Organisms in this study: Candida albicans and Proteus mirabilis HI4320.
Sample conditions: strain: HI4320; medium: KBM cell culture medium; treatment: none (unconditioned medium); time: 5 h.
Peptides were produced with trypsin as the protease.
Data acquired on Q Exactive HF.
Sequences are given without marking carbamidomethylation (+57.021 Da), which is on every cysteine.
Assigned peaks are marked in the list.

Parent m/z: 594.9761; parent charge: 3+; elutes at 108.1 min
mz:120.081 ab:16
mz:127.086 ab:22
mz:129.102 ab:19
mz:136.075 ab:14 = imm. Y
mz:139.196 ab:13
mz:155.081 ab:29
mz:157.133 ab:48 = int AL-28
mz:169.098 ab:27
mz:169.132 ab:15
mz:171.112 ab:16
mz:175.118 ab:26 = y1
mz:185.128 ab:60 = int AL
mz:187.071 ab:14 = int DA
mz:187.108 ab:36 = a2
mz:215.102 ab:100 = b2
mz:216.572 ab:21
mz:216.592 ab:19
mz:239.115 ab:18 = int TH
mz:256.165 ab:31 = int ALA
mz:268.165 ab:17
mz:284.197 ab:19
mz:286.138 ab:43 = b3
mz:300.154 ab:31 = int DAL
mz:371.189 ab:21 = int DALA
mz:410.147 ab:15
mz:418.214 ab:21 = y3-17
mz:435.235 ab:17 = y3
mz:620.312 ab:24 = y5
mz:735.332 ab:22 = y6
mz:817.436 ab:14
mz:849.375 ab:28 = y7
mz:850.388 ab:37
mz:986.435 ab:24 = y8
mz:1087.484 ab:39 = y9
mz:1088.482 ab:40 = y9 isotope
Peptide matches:
* VDALALITHNDNAPYR (0.99)
Formula: C78H123N23O25
Precursor error: +0.2 ppm
Intensity explained: 69%
Cleavages seen: 9 of 15
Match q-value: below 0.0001
From protein: Elongation factor 4 (lepA, B4F049)
Taxon: Proteus mirabilis
Precursor neutral mass: 1781.906 Da